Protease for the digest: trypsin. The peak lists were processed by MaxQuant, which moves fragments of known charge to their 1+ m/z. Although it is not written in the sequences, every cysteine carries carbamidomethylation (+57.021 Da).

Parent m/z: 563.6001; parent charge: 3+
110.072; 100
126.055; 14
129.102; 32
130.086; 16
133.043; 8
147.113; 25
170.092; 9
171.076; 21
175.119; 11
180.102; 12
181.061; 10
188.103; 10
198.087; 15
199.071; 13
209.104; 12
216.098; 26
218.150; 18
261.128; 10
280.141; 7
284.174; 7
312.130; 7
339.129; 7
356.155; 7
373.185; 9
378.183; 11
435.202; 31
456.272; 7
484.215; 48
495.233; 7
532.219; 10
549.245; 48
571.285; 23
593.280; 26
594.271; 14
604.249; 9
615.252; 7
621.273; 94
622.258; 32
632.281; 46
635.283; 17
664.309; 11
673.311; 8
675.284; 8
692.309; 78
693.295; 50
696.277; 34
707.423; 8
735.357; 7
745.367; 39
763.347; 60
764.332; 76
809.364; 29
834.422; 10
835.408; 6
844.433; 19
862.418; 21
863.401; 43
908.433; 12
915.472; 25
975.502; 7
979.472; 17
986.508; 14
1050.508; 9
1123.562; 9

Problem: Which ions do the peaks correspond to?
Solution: y1 +K 147.113, y2 +A 218.150, y3 +C 378.183, y4 +G 435.202, y5 +N 549.245, y6 +M[Oxidation] 696.277, y7 +L 809.364, y8 +V 908.433, y9 +A 979.472, y10 +A 1050.508, b2 +QS 216.098, y1-H2O 129.102, y1-NH3 130.086, y5-NH3 532.219, y6-CH4SO 632.281, y7-CH4SO 745.367, y8-CH4SO 844.433, y9-CH4SO 915.472, y10-CH4SO 986.508, y11-CH4SO 1123.562, b2-H2O 198.087, b2-NH3 199.071, b4-H2O 356.155, b5-H2O 484.215, b6-H2O 621.273, b6-NH3 622.258, b7-H2O 692.309, b7-NH3 693.295, b8-H2O 763.347, b8-NH3 764.332, b9-H2O 862.418, b9-NH3 863.401, b10-H2O 975.502, a2 188.103, internal HA 209.104, internal LM[Oxidation] 261.128, internal HAA 280.141, imm H 110.072, imm C(cam) 133.043

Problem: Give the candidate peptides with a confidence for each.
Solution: QSSAQHAAVLM[Oxidation]NGCAK
Confidence: 99%

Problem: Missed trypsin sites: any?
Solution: Zero missed sites.

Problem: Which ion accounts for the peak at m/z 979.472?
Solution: That's y9 at m/z 979.472, in other words the last 9 residues (AVLMNGCAK), charge 1+.